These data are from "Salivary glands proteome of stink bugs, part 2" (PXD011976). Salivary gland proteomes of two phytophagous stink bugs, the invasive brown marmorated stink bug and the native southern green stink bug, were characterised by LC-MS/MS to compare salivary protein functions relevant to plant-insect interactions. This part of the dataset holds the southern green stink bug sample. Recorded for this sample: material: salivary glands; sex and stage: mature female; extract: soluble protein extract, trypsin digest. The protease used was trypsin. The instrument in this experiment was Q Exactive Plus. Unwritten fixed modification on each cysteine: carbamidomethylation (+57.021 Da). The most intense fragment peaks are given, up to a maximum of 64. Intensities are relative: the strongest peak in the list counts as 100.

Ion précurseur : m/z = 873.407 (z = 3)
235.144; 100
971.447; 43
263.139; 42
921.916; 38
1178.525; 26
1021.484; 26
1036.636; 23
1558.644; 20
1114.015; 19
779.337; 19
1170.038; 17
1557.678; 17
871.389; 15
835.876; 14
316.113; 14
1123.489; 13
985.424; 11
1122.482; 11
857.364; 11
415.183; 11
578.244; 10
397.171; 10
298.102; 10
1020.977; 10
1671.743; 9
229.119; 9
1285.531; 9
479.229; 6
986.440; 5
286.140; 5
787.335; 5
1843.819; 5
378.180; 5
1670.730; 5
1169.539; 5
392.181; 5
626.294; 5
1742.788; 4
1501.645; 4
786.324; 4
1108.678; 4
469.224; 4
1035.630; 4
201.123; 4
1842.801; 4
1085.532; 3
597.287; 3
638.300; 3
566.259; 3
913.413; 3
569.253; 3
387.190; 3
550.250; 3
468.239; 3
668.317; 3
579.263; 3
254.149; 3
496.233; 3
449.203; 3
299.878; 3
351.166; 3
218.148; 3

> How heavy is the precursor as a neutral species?
With 1.00728 as the proton mass, (m/z − 1.00728) × 3 = 2617.199 Da.

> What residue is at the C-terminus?
K, that is, lysine.

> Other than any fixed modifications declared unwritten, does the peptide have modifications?
No, none to report.

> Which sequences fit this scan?
YVEGEVVTALGNTYHQACFTCAK
Chance of being right: 99%

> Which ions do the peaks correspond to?
201.123 (y2-NH3) | 218.148 (y2) | 229.119 (int(VE)) | 235.144 (a2) | 263.139 (b2) | 286.140 (int(VEG)) | 298.102 (int(EGE-H2O)) | 316.113 (int(EGE)) | 378.180 (y3) | 392.181 (b3) | 415.183 (int(VEGE)) | 449.203 (b4) | 479.229 (y4) | 550.250 (a5) | 578.244 (b5) | 626.294 (y5) | 779.337 (y13 2+) | 786.324 (y6) | 835.876 (y14 2+) | 857.364 (y7) | 871.389 (y15 2+) | 913.413 (y16-NH3 2+) | 921.916 (y16 2+) | 971.447 (y17 2+) | 985.424 (y8) | 1020.977 (y18 2+) | 1114.015 (y20 2+) | 1122.482 (y9) | 1123.489 (y9 M+1) | 1169.539 (y21-H2O 2+) | 1170.038 (y21-NH3 2+) | 1178.525 (y21 2+) | 1285.531 (y10) | 1557.678 (y13) | 1670.730 (y14) | 1671.743 (y14 M+1) | 1842.801 (y16) | 1843.819 (y16 M+1)

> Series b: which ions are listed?
b2, b3, b4 and b5.

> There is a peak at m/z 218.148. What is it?
Ion y2 is the peak at m/z 218.148: the last 2 residues (AK), charge 1+.

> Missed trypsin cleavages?
None present.